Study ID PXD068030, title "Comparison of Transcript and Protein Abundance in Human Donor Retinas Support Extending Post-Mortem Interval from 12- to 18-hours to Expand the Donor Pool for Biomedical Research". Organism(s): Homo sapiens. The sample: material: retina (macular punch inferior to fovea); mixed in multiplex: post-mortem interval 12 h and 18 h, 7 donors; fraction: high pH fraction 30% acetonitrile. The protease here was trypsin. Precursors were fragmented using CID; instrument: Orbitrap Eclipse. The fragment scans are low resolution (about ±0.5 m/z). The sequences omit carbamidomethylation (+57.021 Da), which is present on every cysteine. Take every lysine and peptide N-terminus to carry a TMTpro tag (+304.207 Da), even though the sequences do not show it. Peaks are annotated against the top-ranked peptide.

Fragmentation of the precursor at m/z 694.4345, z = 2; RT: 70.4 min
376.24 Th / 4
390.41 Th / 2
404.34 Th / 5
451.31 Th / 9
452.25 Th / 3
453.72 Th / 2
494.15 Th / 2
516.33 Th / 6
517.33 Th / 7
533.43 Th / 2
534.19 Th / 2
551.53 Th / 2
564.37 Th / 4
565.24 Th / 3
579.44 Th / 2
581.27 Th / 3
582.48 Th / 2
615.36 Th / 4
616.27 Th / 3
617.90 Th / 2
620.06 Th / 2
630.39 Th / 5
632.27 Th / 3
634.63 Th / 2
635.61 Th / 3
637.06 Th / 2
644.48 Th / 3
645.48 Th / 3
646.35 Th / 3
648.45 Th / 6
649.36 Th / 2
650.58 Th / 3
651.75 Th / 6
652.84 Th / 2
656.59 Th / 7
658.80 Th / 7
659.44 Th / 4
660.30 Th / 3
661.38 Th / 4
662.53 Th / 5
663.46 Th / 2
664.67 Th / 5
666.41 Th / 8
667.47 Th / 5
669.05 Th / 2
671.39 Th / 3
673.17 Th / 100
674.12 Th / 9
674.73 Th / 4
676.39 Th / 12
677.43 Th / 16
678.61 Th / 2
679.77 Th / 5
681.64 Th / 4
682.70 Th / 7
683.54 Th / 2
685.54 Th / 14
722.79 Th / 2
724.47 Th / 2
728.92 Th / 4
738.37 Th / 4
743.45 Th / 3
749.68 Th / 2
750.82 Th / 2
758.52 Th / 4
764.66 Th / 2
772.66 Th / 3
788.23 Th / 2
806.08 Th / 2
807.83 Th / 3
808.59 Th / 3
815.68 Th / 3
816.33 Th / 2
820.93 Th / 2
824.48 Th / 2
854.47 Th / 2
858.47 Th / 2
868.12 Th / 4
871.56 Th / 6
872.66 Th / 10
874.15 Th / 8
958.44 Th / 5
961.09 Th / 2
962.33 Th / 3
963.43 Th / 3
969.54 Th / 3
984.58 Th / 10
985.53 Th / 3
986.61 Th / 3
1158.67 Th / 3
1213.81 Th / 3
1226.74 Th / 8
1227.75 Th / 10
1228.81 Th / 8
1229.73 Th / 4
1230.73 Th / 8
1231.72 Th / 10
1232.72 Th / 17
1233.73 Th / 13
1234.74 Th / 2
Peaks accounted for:
516.33,y4
758.52,y6 +LE
871.56,y7 +L
984.58,y8 +I
404.34,b1 +V
517.33,b2 +I
630.39,b3 +L
872.66,b5 +LE
986.61,b6 +N
1213.81,b8 +LN
376.24,a1
685.54,precursor-H2O^2+
985.53,y8 13C
Peptide: VILLENLNR (confidence 90%)
Backbone bonds with an ion: 6 of 8
From protein: Cullin-9 (CUL9, Q8IWT3)
Species: Homo sapiens
Precursor neutral mass: 1386.854 Da
Residues the ladder does not order: L4-E5, L7-N8